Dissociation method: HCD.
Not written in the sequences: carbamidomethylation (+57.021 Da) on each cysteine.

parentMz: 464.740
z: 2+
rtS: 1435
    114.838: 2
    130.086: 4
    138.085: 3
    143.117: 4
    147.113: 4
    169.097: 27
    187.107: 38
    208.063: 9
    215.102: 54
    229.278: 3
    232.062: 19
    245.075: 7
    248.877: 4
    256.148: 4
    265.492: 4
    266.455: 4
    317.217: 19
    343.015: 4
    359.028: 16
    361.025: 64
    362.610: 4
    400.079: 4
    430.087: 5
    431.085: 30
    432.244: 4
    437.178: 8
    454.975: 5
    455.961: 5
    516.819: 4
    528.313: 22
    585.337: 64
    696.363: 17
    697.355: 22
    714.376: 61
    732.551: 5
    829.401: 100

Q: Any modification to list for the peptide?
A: No modification to report.

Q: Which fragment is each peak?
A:
147.113,y1
317.217,y3
528.313,y5
585.337,y6
714.376,y7
829.401,y8
215.102,b2
130.086,y1-NH3
256.148,y5-NH3 2+
696.363,y7-H2O
697.355,y7-NH3
187.107,a2
245.075,internal DE

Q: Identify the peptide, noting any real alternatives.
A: VDEGPNGLK - near certain

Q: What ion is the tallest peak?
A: m/z 829.401 corresponds to y8, i.e. the last 8 residues (DEGPNGLK), charge 1+.

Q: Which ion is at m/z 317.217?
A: m/z 317.217 is identified as y3, representing the last 3 residues (GLK), charge 1+.